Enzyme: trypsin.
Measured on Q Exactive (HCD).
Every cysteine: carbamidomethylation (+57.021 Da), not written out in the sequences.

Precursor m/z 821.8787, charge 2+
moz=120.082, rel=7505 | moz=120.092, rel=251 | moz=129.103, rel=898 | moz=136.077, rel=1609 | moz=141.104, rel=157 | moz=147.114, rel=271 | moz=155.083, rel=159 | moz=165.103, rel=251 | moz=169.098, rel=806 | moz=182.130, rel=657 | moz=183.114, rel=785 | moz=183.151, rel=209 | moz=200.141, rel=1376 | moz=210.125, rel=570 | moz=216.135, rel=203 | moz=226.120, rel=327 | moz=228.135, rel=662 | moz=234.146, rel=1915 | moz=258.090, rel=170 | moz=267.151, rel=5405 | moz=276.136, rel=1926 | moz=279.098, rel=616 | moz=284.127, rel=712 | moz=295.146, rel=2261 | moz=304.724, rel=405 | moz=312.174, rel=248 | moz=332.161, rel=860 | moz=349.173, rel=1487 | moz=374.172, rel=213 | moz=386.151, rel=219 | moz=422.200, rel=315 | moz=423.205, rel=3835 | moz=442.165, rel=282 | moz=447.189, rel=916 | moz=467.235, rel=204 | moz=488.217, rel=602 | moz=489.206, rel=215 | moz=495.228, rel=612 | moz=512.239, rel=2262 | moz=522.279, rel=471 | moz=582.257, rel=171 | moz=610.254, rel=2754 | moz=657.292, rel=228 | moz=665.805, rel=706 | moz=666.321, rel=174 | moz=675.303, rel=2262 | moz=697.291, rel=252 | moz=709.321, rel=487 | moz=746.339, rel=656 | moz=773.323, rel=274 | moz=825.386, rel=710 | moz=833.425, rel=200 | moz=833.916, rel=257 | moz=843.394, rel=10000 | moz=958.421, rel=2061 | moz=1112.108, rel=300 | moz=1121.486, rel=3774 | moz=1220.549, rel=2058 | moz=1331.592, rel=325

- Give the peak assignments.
  147.114 y1 | 234.146 y2 | 349.173 y3 | 512.239 y4 | 675.303 y5 | 746.339 y6 | 843.394 y7 | 422.200 y7^2 | 958.421 y8 | 1121.486 y9 | 1220.549 y10 | 295.146 b2 | 423.205 b3 | 522.279 b4 | 129.103 y1-18 | 216.135 y2-18 | 657.292 y5-18 | 825.386 y7-18 | 1331.592 y11-17 | 665.805 y11-18^2 | 267.151 a2 | 141.104 internal PA-28 | 169.098 internal PA | 200.141 internal QV-28 | 228.135 internal QV | 276.136 internal FQ | 279.098 internal YD | 284.127 internal DPA | 332.161 internal PAY | 442.165 internal YYD | 447.189 internal YDPA | 495.228 internal PAYY | 610.254 internal PAYYD | 697.291 internal PAYYDS | 120.082 imm F | 136.077 imm Y

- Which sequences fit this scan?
  FFQVYDPAYYDSK
Conf.: confident

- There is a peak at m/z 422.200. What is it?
  The identity of the m/z 422.200 peak is y7^2: the last 7 residues (PAYYDSK), charge 2+.

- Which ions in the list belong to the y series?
  y1, y2, y3, y4, y5, y6, y7, y8, y9 and y10.

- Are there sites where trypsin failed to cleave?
  Zero.

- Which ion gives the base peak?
  The m/z 843.394 peak is y7, meaning the last 7 residues (PAYYDSK), charge 1+.